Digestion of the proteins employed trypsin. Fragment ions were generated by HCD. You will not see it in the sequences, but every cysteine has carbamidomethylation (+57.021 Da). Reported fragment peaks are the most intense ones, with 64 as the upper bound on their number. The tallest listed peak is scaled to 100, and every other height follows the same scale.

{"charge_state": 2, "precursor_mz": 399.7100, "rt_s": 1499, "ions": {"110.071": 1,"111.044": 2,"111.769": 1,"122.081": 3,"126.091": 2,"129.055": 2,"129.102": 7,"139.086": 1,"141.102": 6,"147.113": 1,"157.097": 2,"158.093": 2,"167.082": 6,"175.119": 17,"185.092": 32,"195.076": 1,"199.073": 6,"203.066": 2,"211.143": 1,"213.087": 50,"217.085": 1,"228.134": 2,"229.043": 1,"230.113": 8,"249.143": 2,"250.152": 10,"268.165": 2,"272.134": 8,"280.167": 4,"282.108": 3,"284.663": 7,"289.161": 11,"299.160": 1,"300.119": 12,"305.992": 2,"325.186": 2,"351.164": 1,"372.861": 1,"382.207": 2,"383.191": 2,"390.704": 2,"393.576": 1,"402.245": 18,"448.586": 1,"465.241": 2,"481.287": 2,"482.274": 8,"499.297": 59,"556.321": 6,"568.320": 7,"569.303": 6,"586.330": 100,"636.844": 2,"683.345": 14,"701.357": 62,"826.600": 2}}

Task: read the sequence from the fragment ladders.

From precursor m/z 399.7100 and charge 2+, the neutral mass comes to 797.405 Da.

y series, reading in from the C-terminus, initial value water plus a proton (19.018):
y1 175.119: +156.101 = R
y2 289.161: +114.042 = N
y3 402.245: +113.084 = L/I
y4 499.297: +97.052 = P
y5 586.330: +87.033 = S
y6 701.357: +115.027 = D
Beyond the last y ion, up to the whole peptide (MH+): 97.06 = P

We read the b series from the N-terminus, starting from a proton (1.007):
b2 213.087: +212.080 = possibly D + P (order not shown)
b3 300.119: +87.032 = S

The matched peptide is PDSPLNR, calculated mass 797.403 Da. Note that the steps do not separate L from I.

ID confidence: confident
Annotation:
175.119	y1
289.161	y2
402.245	y3
499.297	y4
250.152	y4^2+
586.330	y5
701.357	y6
213.087	b2
300.119	b3
158.093	y1-NH3
272.134	y2-NH3
481.287	y4-H2O
482.274	y4-NH3
568.320	y5-H2O
569.303	y5-NH3
284.663	y5-H2O^2+
683.345	y6-H2O
195.076	b2-H2O
282.108	b3-H2O
185.092	a2
390.704	prec-H2O^2+
203.066	int(DS)
211.143	int(PL)
228.134	int(LN)
325.186	int(PLN)